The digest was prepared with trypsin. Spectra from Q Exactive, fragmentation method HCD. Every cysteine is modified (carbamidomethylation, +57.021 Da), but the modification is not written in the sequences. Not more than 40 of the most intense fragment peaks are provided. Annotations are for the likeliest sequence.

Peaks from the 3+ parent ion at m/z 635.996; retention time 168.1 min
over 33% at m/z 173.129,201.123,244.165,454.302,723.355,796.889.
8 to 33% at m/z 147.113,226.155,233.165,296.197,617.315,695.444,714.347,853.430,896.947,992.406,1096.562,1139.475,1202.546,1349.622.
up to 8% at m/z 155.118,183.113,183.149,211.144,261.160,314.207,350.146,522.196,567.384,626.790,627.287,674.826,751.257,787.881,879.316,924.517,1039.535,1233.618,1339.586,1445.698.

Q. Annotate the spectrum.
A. 147.113: y1, 173.129: a2, 183.113: b2-H2O, 183.149: internal LP-CO, 201.123: b2, 211.144: internal LP, 226.155: y2-H2O, 233.165: internal IF-CO, 244.165: y2, 261.160: internal IF, 296.197: b3-H2O, 314.207: b3, 350.146: internal PDH, 454.302: y4, 522.196: internal PDHGD, 567.384: y5, 617.315: y13 2+, 674.826: y14 2+, 695.444: y7, 714.347: y15-H2O 2+, 723.355: y15 2+, 787.881: y16-H2O 2+, 796.889: y16 2+, 853.430: y17 2+, 896.947: y18 2+, 924.517: y10, 1039.535: y11, 1096.562: y12, 1233.618: y13, 1339.586: b14, 1445.698: y15

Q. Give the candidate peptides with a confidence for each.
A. LSIFPDHGDGGDGALPLPK (high, 99%)

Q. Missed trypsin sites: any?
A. No.

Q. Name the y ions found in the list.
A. y1, y2, y4, y5, y7, y10, y11, y12, y13, y14, y15, y16, y17 and y18.

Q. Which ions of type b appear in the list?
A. b2, b3 and b14.